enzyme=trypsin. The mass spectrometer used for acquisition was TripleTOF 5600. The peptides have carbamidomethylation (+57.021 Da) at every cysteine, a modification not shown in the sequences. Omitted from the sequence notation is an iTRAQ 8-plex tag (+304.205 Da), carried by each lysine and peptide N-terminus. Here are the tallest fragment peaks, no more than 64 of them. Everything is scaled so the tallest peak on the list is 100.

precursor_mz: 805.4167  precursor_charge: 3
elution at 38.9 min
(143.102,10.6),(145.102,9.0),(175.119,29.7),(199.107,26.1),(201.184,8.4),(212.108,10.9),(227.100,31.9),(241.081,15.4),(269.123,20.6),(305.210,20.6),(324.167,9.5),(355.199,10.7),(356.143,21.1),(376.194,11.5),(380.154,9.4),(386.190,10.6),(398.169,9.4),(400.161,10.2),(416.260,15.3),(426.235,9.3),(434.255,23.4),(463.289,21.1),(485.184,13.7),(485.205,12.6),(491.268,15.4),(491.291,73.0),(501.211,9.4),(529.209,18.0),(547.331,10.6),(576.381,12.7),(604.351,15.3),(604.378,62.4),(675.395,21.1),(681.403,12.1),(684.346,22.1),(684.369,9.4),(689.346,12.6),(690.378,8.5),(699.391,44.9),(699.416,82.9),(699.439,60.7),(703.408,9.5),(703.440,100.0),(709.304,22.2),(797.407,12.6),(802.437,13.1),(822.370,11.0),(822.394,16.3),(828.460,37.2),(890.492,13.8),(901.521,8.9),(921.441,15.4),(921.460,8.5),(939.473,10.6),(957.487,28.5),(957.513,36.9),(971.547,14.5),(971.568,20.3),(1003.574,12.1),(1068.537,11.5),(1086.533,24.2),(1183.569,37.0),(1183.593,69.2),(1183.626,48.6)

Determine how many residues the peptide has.
The peptide has 20 residues.

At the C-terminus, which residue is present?
Arginine, R.

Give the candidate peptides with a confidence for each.
WIVPGGGMEPEEEPSVAAVR, 0.99

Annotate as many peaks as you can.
{"175.119": "y_1", "416.260": "y_4", "699.416": "y_7", "828.460": "y_8", "957.487": "y_9", "1086.533": "y_10", "1183.593": "y_11", "491.291": "b_1", "604.378": "b_2", "703.440": "b_3", "971.568": "b_7", "681.403": "y_7-H2O", "939.473": "y_9-H2O", "1068.537": "y_10-H2O", "463.289": "a_1", "576.381": "a_2", "269.123": "internal-PGGG", "355.199": "internal-PSVA", "356.143": "internal-EPE", "426.235": "internal-PSVAA", "485.184": "internal-EPEE", "529.209": "internal-PGGGME", "305.210": "cleaved tag"}

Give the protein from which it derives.
diphosphoinositol-polyphosphate diphosphatase (NUDT3, A0ABI8ABG3), residues 46 to 65.

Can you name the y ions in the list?
y1, y4, y7, y8, y9, y10 and y11.